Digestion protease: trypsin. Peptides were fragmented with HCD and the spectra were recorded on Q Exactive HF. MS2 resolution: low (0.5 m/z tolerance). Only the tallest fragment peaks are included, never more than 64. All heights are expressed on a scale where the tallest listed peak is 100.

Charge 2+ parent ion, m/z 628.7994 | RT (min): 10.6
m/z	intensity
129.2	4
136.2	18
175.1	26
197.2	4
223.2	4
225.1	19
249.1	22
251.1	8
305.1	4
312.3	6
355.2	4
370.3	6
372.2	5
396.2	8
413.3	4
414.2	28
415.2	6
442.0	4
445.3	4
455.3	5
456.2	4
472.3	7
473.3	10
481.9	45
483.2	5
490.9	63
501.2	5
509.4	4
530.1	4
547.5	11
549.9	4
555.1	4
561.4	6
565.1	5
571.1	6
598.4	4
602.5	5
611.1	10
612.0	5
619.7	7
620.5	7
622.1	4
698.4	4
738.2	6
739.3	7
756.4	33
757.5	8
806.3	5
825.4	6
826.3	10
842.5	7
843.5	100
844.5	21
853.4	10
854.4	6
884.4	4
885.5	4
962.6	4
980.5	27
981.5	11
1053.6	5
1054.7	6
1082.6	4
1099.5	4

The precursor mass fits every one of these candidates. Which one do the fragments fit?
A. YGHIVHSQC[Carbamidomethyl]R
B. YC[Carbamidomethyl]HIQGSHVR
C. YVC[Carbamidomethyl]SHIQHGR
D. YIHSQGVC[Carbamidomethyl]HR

Selected: D, YIHSQGVC[Carbamidomethyl]HR.

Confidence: 0.99
Peak identities: 175.1 [y1], 249.1 [a2], 312.3 [y2], 396.2 [b3-H2O], 414.2 [b3], 415.2 [b3 isotope], 455.3 [y3-NH3], 472.3 [y3], 473.3 [a4], 481.9 [y8-H2O 2+], 483.2 [b4-H2O], 490.9 [y8 2+], 501.2 [b4], 547.5 [y9 2+], 739.3 [y6-NH3], 756.4 [y6], 825.4 [y7-H2O], 843.5 [y7], 844.5 [y7 isotope], 962.6 [y8-H2O], 980.5 [y8], 981.5 [y8 isotope], 1082.6 [b9]